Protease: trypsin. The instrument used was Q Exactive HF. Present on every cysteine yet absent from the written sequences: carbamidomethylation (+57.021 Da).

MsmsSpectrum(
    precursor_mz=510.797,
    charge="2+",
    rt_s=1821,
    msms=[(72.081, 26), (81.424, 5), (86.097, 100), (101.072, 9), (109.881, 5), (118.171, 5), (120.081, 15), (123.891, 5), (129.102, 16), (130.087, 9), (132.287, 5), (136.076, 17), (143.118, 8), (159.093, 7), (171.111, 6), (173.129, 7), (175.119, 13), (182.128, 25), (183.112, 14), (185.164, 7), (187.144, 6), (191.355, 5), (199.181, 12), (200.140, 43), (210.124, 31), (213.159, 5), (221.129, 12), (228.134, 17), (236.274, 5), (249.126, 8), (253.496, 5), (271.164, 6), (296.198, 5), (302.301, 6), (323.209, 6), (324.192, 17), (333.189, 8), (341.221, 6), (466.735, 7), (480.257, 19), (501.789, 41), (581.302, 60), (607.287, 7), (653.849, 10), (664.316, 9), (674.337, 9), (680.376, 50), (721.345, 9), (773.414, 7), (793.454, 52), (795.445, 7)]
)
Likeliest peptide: QVIVTFTGR (secure)
Molecular formula: C46H77N13O13 | Calculated monoisotopic mass: 1019.5764 Da | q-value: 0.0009 | Protein match: DUF7633 domain-containing protein (CAUS1442_LOCUS614, A0A7R9WLL6) | Location: 191-199 | Precursor neutral mass: 1019.579 Da
Labelled peaks:
| m/z | ion |
|---|---|
| 72.08 | Imm-V |
| 86.10 | Imm-L/I |
| 101.07 | a(1) |
| 120.08 | Imm-F |
| 175.12 | y(1) |
| 185.16 | VI-28 internal |
| 200.14 | a(2) |
| 210.12 | b(2)-18 |
| 213.16 | VI internal |
| 221.13 | TF-28 internal |
| 228.13 | b(2) |
| 249.13 | TF internal |
| 323.21 | b(3)-18 |
| 324.19 | b(3)-17 |
| 333.19 | y(3) |
| 341.22 | b(3) |
| 480.26 | y(4) |
| 501.79 | precursor-18^2+ |
| 581.30 | y(5) |
| 680.38 | y(6) |
| 793.45 | y(7) |